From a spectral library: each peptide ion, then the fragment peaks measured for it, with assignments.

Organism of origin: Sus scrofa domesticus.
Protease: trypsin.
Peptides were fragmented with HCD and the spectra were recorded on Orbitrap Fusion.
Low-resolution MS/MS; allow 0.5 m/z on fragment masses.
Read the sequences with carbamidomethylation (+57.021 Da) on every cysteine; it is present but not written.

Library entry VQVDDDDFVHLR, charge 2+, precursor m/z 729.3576
129.11 14
147.05 12
175.07 16 y1
183.09 47
200.07 100 a2
201.18 12
211.14 33 b2-NH3
217.16 12
218.22 14
228.10 100 b2
229.09 17
288.14 12 y2
311.12 18
319.24 24
328.13 74
425.28 28 y3
426.28 11
427.21 14
432.29 23
524.34 12 y4
531.33 18
621.07 15
646.38 13
671.43 45 y5
786.47 20 y6
816.48 36
817.42 19
901.42 16 y7
927.58 12
944.54 12
1016.52 26 y8
1031.58 65
1032.55 36
1130.64 26
1131.55 71 y9
1132.52 29 y9 iso1
1230.52 68 y10
1231.69 41 y10 iso1
1258.66 12
1259.64 12
How sure: near certain

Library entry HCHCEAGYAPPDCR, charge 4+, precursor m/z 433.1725
129.07 20
130.03 9
133.03 17
136.02 100 imm. Y
137.14 10
175.13 14 y1
213.01 8
274.20 9 y4++
284.07 10
298.24 29 b4++ or b2
307.14 9
310.12 8
318.07 16
322.83 17 y5++
326.11 12
335.11 100 y2
336.15 24
337.13 9
348.76 18
361.18 8
362.78 31 b5++ or b9+++
375.40 11
398.06 24 b6++
398.72 20
417.25 10 b3-H2O
418.22 8
426.72 67 b7++
427.71 13
450.19 13 y3
485.52 9
493.98 19
494.73 14 y9-H2O++
508.42 22 b8++
530.23 10 y4-NH3
547.24 72 y4
548.21 23 y4 iso1
595.29 8 b4
644.35 14 y5
852.32 26 b7
853.33 16 b7 iso1
How sure: near certain

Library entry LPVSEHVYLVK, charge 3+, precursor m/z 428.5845
129.03 61 y1-H2O
130.05 62 y1-NH3
136.03 34 imm. Y
147.10 70 y1
169.05 100
173.06 19
183.15 13 a2
197.11 24
235.06 11
246.15 31 y2
249.10 14
261.69 13 y4++
263.16 13
275.51 20
277.15 16
325.16 30
354.12 28
359.26 19 y3
379.79 20 y6++
392.78 11
406.90 23
413.21 13
435.32 12 y7-H2O++
453.18 36
487.89 20 y8++
522.29 49 y4
523.32 17 y4 iso1
550.23 27
551.25 12
552.36 14
616.28 29
621.43 22 y5
649.34 23
650.32 11
715.36 14
729.36 28
758.48 11 y6
812.39 17
828.45 15
974.50 15 y8
How sure: near certain

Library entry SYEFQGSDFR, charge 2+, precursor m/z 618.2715
120.24 5
129.05 5
136.09 15 imm. Y
158.14 5 y1-NH3
175.03 21 y1
178.04 6
185.10 8
223.07 100 a2
224.06 11
231.15 7
249.16 9
251.11 32 b2
259.17 6
261.04 5
276.13 8
288.23 7
293.05 5
322.15 59 y2
323.19 6
346.43 5
375.12 8
380.14 15 b3
408.28 7
476.23 7
477.23 5
540.02 5
577.29 6
578.40 7
581.31 30 y5
582.35 8 y5 iso1
678.38 6
679.44 7
692.34 13 y6-NH3
709.39 17 y6
710.43 9 y6 iso1
856.43 35 y7
857.44 14 y7 iso1
967.47 6 y8-H2O
985.44 26 y8
986.40 11 y8 iso1
How sure: near certain

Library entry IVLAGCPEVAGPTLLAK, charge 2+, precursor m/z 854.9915
133.09 31
157.18 11
185.17 74 a2
186.08 13
213.11 88 b2
214.17 17
218.18 15 y2
227.13 15
259.23 21
281.36 12
283.34 11
284.33 16
289.16 16
326.29 54 b3
327.27 16
331.33 16 y3
391.35 12
397.38 16 b4
402.29 22
426.41 12
523.41 14
548.71 15 y11++
553.53 18
614.59 19 b6
642.67 20 y6
655.59 12
699.70 53 y7
700.64 26 y7 iso1
770.72 39 y8
771.76 13 y8 iso1
869.85 19 y9
870.81 11 y9 iso1
1095.91 100 y11
1096.95 94
1097.88 25
1313.03 16 y13
1314.08 20
1315.14 11
1383.97 13 y14
1385.11 15
How sure: near certain